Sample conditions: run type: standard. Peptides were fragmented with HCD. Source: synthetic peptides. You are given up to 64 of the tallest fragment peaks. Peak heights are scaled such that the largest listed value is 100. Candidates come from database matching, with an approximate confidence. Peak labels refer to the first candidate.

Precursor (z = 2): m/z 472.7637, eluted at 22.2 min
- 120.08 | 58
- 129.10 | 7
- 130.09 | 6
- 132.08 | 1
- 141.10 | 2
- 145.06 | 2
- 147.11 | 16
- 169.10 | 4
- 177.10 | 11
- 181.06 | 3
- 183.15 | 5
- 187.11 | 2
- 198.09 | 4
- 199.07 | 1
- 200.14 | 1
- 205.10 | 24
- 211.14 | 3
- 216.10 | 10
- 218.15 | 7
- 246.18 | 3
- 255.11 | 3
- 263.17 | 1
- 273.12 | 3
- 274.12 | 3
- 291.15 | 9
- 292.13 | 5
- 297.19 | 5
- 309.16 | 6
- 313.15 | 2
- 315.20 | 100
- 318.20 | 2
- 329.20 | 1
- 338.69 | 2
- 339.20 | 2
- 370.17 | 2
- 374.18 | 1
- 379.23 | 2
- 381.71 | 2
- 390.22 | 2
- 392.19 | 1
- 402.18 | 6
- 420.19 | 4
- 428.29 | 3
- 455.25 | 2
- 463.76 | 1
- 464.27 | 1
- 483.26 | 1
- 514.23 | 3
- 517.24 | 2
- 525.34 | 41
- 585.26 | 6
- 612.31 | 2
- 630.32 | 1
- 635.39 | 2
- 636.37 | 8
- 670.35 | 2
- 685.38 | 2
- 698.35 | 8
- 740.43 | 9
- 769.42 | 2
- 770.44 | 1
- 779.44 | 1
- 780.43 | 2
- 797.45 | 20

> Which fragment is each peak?
y1 +K 147.11, y2 +A 218.15, y3 +P 315.20, y4 +I 428.29, y5 +P 525.34, y5²⁺ 263.17, y7 +SQ 740.43, y8 +G 797.45, b2 +FG 205.10, b3 +S 292.13, b4 +Q 420.19, b5 +P 517.24, b6 +I 630.32, y1-H2O 129.10, y1-NH3 130.09, y2-H2O 200.14, y3-H2O 297.19, y6-NH3 636.37, y8-H2O 779.44, y8-NH3 780.43, y8-H2O²⁺ 390.22, b3-H2O 274.12, b4-H2O 402.18, b6-H2O 612.31, a2 177.10, a4 392.19, p-H2O²⁺ 463.76, PA-CO internal 141.10, GS internal 145.06, PA internal 169.10, PI-CO internal 183.15, SQ-H2O internal 198.09, PI internal 211.14, SQ internal 216.10, GSQ-H2O internal 255.11, GSQ internal 273.12, SQP internal 313.15, QPI internal 339.20, GSQP internal 370.17, PIPA internal 379.23, imm(F) 120.08

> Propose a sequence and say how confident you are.
FGSQPIPAK
Confidence: 0.99

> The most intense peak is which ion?
The ion at m/z 315.20 is y3, corresponding to the last 3 residues (PAK), charge 1+.

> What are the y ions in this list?
y1, y2, y3, y4, y5, y7 and y8.

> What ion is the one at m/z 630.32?
m/z 630.32 is b6: the first 6 residues (FGSQPI), charge 1+.